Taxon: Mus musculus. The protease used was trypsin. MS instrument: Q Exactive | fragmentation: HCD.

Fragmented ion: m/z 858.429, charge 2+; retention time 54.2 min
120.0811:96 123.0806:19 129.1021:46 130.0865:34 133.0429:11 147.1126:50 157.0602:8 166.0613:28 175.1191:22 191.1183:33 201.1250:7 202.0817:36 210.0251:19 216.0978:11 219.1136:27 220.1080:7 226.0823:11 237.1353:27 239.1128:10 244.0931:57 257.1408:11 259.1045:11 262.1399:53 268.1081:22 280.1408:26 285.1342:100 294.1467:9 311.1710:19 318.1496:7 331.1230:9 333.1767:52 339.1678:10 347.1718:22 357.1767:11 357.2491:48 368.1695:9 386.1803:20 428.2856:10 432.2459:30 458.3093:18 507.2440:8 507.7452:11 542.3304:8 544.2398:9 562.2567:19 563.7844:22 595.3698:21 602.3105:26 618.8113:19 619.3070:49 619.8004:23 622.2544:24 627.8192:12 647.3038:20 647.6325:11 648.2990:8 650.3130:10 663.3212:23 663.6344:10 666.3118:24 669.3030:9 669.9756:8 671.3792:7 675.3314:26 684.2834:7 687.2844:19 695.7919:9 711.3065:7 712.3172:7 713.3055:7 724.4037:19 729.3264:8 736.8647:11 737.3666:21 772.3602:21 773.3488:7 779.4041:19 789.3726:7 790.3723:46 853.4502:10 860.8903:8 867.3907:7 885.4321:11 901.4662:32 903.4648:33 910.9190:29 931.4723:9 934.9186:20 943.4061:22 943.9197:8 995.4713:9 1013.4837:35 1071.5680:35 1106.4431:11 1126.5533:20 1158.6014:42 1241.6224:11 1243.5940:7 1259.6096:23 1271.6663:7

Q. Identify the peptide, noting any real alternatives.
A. NSGADLSGITEENAPLK, confident, 99%

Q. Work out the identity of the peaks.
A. 147.11 = y1; 357.25 = y3; 129.10 = y1-H2O; 1158.60 = y11; 202.08 = b2; 1071.57 = y10; 130.09 = y1-NH3; 901.47 = y8; 259.10 = b3; 428.29 = y4; 542.33 = y5; 1271.67 = y12; 671.38 = y6